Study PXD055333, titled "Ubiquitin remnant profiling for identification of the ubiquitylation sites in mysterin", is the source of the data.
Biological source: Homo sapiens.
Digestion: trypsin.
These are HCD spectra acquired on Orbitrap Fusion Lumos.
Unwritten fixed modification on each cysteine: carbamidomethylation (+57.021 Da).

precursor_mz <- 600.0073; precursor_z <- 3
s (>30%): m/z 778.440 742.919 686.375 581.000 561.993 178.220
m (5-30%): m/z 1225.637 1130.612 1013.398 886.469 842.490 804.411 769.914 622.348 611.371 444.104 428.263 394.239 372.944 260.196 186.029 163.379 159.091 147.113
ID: K(gg)ALQLEVDRLEELK
Certainty: 99%
Calculated mass: 1796.9996 Da | Error: +0.3 ppm | Explained intensity: 36% | Backbone bonds with an ion: 8 of 13 | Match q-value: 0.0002 | Taxon: Homo sapiens
Assigned peaks: 742.919 [y(12)²⁺], 778.440 [y(13)²⁺], 686.375 [y(11)²⁺], 260.196 [y(2)], 1130.612 [y(9)], 769.914 [b(12)²⁺], 622.348 [y(10)²⁺], 147.113 [y(1)], 394.239 [y(6)²⁺]